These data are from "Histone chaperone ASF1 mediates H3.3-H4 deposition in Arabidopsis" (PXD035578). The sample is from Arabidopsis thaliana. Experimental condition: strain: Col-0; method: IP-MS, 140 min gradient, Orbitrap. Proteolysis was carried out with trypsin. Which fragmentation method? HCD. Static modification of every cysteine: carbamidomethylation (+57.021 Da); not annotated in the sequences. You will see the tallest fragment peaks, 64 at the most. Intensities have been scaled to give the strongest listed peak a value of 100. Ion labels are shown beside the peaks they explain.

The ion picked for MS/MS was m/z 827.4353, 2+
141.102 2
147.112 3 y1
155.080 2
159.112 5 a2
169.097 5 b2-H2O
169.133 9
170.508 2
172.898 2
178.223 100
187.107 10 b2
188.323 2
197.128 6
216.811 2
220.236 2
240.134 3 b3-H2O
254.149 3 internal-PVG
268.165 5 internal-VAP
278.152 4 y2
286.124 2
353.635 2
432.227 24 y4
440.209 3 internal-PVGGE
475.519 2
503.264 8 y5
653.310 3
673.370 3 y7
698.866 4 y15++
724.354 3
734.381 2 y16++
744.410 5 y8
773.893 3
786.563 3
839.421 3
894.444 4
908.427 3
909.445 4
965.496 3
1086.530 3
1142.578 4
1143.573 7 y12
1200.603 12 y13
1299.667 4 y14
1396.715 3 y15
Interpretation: SVAPVGGENVAAVAPGMK [0.99]
Mods: none | Theoretical neutral mass: 1652.8556 Da | Share of listed intensity explained: 40% | Backbone bonds with an ion: 11 of 17 | Measured neutral mass: 1652.856 Da | Peptide ends: one end was not made by the enzyme | Order not shown by the fragments: S1-V2, G7-V10, A12-V13, P15-G16